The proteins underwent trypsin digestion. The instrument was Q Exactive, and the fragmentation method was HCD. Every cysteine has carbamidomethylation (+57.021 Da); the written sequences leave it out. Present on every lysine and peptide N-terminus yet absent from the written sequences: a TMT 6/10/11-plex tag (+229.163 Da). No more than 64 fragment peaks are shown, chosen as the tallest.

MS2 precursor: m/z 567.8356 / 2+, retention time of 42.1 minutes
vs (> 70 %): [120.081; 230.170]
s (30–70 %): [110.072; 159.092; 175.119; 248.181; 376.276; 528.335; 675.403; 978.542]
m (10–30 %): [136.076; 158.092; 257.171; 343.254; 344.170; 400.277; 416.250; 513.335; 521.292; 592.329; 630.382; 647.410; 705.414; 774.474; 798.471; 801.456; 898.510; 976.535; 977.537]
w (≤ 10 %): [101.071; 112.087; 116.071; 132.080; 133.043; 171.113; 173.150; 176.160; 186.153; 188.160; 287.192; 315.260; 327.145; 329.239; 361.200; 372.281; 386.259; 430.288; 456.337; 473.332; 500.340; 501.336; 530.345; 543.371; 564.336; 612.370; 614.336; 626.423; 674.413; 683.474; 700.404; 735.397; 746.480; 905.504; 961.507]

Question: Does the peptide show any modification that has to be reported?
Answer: No, none to report.

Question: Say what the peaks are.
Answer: 230.170 [tag ion], 120.081 [F immonium], 175.119 [y1], 159.092 [W immonium], 675.403 [b4], 528.335 [b3], 774.474 [b5], 647.410 [a4], 400.277 [b2], 344.170 [y2-NH3], 158.092 [y1-NH3], 101.071 [Q immonium], 746.480 [a5], 287.192 [b1], 112.087 [R-NH3 immonium], 500.340 [a3], 361.200 [y2], 735.397 [y5], 372.281 [a2]

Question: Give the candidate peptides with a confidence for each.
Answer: GLQFVWR (secure)

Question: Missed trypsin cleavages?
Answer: No missed cleavages.

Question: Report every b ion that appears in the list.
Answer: b1, b2, b3, b4 and b5.